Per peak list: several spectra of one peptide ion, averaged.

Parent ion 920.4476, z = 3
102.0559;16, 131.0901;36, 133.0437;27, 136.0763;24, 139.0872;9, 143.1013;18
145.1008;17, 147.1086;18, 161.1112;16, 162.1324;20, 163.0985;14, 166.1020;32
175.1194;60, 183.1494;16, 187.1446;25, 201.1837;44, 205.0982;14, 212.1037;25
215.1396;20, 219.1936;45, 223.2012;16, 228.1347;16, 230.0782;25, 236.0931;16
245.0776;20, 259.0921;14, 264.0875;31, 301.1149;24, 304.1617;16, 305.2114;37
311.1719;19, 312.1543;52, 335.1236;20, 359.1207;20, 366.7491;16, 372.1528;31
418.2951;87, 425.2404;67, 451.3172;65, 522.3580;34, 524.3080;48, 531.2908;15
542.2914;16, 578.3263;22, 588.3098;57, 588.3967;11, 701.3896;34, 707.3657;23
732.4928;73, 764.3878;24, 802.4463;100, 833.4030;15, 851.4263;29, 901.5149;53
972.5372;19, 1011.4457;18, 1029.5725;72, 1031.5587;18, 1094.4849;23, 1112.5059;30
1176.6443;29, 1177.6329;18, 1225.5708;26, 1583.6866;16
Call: [+304.2054]-LC[+57.0215]EGSC[+57.0215]TLNDEFGAVTIGNIER - 0.99
Modified residues: an iTRAQ 8-plex tag on the N-terminus, carbamidomethylation on C2 and carbamidomethylation on C6; Elemental formula: C108[13C]7H187N32[15N]O41S2; Cleavages seen: 18 of 21
Assignments:
102.0559;16 "immonium E", 131.0901;36 "unassigned", 133.0437;27 "immonium C(cam)", 136.0763;24 "unassigned", 139.0872;9 "unassigned", 143.1013;18 "unassigned"
145.1008;17 "unassigned", 147.1086;18 "unassigned", 161.1112;16 "unassigned", 162.1324;20 "unassigned", 163.0985;14 "unassigned", 166.1020;32 "unassigned"
175.1194;60 "y1", 183.1494;16 "unassigned", 187.1446;25 "TL-CO internal", 201.1837;44 "unassigned", 205.0982;14 "FG internal", 212.1037;25 "unassigned"
215.1396;20 "TL internal", 219.1936;45 "unassigned", 223.2012;16 "unassigned", 228.1347;16 "LN internal", 230.0782;25 "ND internal", 236.0931;16 "unassigned"
245.0776;20 "DE internal", 259.0921;14 "unassigned", 264.0875;31 "unassigned", 301.1149;24 "unassigned", 304.1617;16 "y2", 305.2114;37 "cleaved tag"
311.1719;19 "unassigned", 312.1543;52 "unassigned", 335.1236;20 "unassigned", 359.1207;20 "NDE internal", 366.7491;16 "unassigned", 372.1528;31 "unassigned"
418.2951;87 "b1", 425.2404;67 "unassigned", 451.3172;65 "unassigned", 522.3580;34 "unassigned", 524.3080;48 "unassigned", 531.2908;15 "y4"
542.2914;16 "unassigned", 578.3263;22 "b2", 588.3098;57 "y5", 588.3967;11 "unassigned", 701.3896;34 "y6", 707.3657;23 "b3"
732.4928;73 "unassigned", 764.3878;24 "b4", 802.4463;100 "y7", 833.4030;15 "b5-H2O", 851.4263;29 "b5", 901.5149;53 "y8"
972.5372;19 "y9", 1011.4457;18 "b6", 1029.5725;72 "y10", 1031.5587;18 "unassigned", 1094.4849;23 "b7-H2O", 1112.5059;30 "b7"
1176.6443;29 "y11", 1177.6329;18 "y11 iso1", 1225.5708;26 "b8", 1583.6866;16 "b11"

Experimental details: organism=Escherichia coli. Fragmentation technique: HCD.